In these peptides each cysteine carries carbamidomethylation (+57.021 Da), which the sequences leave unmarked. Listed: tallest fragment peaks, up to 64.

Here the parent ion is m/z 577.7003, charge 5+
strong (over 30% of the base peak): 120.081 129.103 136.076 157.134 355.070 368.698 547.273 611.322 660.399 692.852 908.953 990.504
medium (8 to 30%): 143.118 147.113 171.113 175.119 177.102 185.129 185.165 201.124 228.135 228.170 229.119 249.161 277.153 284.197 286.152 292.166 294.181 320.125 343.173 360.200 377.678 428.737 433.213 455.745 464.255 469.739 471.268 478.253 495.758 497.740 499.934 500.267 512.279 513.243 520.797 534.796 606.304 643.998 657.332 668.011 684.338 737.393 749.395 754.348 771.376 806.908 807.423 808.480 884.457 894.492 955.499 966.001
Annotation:
m/z 175.119: y1 +R
m/z 368.698: y5^2
m/z 497.740: y7^2 +EE
m/z 547.273: y8^2 +V
m/z 611.322: y9^2 +K
m/z 692.852: y10^2 +Y
m/z 749.395: y11^2 +I
m/z 499.934: y11^3
m/z 806.908: y12^2 +D
m/z 908.953: y14^2 +GF
m/z 606.304: y14^3
m/z 643.998: y15^3 +I
m/z 286.152: b2 +RE
m/z 343.173: b3 +G
m/z 471.268: b4 +K
m/z 657.332: b6 +GE
m/z 771.376: b7 +N
m/z 884.457: b8 +L
m/z 955.499: b9 +A
m/z 478.253: b9^2
m/z 534.796: b10^2 +I
m/z 684.338: y10-17^2
m/z 754.348: b7-17
m/z 377.678: b7-17^2
m/z 469.739: b9-17^2
m/z 143.118: internal-IG-28
m/z 157.134: internal-LA-28
m/z 171.113: internal-IG
m/z 185.129: internal-LA
m/z 201.124: internal-DI-28
m/z 228.135: internal-NL
m/z 228.170: internal-KV
m/z 229.119: internal-DI
m/z 249.161: internal-IY-28
m/z 277.153: internal-IY
m/z 292.166: internal-YK
m/z 320.125: internal-GFD
m/z 120.081: imm(F)
m/z 136.076: imm(Y)
m/z 500.267: y11^3 M+1
Peptide candidates:
1. REGKGENLAIGFDIYKVEENRQYR: 0.99
Formula: C126H198N38O40
Calculated mass: 2883.4628 Da
Precursor mass error: +0.8 ppm
Intensity explained: 67%
From protein: Calpain-5 (CAPN5, O15484)
Protein's organism: Homo sapiens
Neutral mass: 2883.465 Da

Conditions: The sample is from Homo sapiens. Protein cleavage by trypsin. Peptide fragmentation: HCD.